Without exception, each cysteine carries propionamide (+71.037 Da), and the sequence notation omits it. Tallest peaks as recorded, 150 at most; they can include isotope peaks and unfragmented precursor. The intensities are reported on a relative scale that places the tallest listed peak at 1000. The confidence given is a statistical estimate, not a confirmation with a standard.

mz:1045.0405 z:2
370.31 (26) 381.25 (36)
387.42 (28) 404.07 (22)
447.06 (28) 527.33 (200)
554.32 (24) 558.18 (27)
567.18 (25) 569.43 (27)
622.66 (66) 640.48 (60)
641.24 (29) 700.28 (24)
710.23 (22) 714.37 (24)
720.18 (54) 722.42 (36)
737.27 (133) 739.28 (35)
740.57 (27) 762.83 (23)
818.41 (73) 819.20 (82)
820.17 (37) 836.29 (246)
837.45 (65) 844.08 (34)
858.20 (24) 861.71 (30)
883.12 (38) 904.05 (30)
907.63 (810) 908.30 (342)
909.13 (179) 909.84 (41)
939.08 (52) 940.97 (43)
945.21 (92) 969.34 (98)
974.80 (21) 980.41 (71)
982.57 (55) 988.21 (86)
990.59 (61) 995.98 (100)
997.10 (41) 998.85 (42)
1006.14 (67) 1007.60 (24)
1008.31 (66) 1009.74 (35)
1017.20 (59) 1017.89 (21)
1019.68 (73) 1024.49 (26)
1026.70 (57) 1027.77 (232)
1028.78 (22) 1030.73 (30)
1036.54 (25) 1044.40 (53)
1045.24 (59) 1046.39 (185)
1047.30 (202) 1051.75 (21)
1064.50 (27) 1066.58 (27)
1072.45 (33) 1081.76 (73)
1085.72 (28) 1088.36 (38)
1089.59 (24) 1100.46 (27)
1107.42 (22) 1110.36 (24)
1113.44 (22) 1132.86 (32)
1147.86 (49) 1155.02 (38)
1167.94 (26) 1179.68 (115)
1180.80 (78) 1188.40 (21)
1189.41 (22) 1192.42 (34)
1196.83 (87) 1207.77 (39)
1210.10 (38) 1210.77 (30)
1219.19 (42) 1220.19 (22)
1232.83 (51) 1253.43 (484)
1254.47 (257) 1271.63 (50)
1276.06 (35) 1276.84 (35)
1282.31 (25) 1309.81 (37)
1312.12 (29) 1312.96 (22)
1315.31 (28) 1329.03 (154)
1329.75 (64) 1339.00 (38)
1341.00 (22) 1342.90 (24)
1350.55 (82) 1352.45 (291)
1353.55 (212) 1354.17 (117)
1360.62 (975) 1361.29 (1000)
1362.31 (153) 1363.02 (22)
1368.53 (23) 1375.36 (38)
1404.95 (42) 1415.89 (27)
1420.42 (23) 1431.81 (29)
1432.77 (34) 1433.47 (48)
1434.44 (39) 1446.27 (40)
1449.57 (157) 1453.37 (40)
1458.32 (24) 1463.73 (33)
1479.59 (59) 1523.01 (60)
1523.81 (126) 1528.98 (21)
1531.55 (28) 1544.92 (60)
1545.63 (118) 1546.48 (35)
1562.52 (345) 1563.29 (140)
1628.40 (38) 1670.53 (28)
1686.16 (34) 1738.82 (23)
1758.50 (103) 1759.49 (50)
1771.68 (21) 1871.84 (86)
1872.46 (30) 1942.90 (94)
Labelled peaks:
527.33,y5+
739.28,y7+
982.57,y9+
1196.83,y11+
1253.43,y12+
1352.45,y13+
988.21,y18++
404.07,b3+
567.18,b4+
737.27,b6+
836.29,b7+
1008.31,b9+
1107.42,b10+
1350.55,b12+
1449.57,b13+
1562.52,b14+
1758.50,b16+
1871.84,b17+
1942.90,b18+
1064.50,y10-NH3+
1179.68,y11-NH3+
720.18,b6-NH3+
819.20,b7-NH3+
1545.63,b14-NH3+
820.17,b7-NH3+ iso1
837.45,b7+ iso1
1180.80,y11-NH3+ iso1
1254.47,y12+ iso1
1353.55,y13+ iso1
1546.48,b14-NH3+ iso1
1759.49,b16+ iso1
Best candidate: NCDYGIVGDVNEVLPVLAK [almost certain]
Molecular formula: C92H149N23O30S
Monoisotopic mass: 2088.0561 Da
Explained intensity: 30%
Precursor neutral mass: 2088.066 Da

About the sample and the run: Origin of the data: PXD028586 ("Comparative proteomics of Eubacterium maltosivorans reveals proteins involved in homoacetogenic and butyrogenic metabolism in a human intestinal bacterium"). Taxonomy: Eubacterium maltosivorans. Experimental condition: material: cells; time: late exponential phase. Protease: trypsin. Setup: LTQ Orbitrap, CID. Fragments were measured at unit resolution, so match them within 0.5 m/z.